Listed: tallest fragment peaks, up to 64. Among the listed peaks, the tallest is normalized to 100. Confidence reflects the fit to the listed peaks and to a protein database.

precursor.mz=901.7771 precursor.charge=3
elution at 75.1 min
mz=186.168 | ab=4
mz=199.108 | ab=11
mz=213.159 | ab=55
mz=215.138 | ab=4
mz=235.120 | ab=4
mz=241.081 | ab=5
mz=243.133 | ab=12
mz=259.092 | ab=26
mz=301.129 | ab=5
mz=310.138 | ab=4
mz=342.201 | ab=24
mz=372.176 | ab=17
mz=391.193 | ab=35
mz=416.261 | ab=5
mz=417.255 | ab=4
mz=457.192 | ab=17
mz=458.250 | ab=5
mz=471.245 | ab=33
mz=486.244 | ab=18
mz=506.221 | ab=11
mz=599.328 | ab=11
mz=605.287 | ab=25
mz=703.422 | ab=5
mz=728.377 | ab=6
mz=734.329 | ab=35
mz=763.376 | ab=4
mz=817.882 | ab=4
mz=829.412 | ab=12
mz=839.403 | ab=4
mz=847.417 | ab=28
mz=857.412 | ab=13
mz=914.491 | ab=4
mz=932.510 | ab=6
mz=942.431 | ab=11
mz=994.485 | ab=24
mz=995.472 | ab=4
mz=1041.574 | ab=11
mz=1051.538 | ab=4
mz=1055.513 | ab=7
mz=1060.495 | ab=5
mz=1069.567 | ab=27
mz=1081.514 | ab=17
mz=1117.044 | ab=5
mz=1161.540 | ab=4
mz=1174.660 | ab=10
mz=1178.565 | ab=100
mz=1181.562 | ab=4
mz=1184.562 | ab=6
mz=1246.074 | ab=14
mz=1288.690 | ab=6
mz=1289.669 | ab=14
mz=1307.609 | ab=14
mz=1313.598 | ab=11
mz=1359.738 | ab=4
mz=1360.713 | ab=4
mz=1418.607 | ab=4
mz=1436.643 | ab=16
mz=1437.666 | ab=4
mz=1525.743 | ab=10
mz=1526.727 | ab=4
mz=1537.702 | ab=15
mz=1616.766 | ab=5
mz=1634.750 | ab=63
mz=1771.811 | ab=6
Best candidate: VIEEIGKYHPTEEPSFIEVDSER
P(correct): 0.99
Modified residues: none
Chemical formula: C120H183N29O42
Calculated monoisotopic mass: 2702.3075 Da
Error: +0.7 ppm
Explained intensity: 83%
Order not shown by the fragments: V1-I2, G6-Y8, S21-R23
What each peak is: 391.193 = y3, 506.221 = y4, 605.287 = y5, 734.329 = y6, 847.417 = y7, 994.485 = y8, 1081.514 = y9, 1178.565 = y10, 1307.609 = y11, 1436.643 = y12, 1537.702 = y13, 1634.750 = y14, 817.882 = y14++, 1771.811 = y15, 1060.495 = y18++, 1117.044 = y19++, 1181.562 = y20++, 1246.074 = y21++, 213.159 = b2, 342.201 = b3, 471.245 = b4, 932.510 = b8, 1069.567 = b9, 1525.743 = b13, 763.376 = b13++, 829.412 = y7-H2O, 1161.540 = y10-NH3, 914.491 = b8-H2O, 458.250 = b8-NH3++, 1041.574 = a9, 199.108 = PT internal, 215.138 = IE-CO internal, 235.120 = HP internal, 241.081 = EE-H2O internal, 243.133 = IE internal, 259.092 = EE internal, 301.129 = YH internal, 372.176 = IEE internal, 457.192 = PTEE internal, 486.244 = GKYH internal

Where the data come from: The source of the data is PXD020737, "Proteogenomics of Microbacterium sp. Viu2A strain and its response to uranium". The sample was obtained from Microbacterium sp. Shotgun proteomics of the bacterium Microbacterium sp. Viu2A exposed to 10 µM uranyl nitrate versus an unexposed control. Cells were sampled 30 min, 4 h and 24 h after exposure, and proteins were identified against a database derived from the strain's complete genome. The sample: strain: Viu2A. The enzyme used for digestion was trypsin. For these measurements the instrument was Q Exactive HF.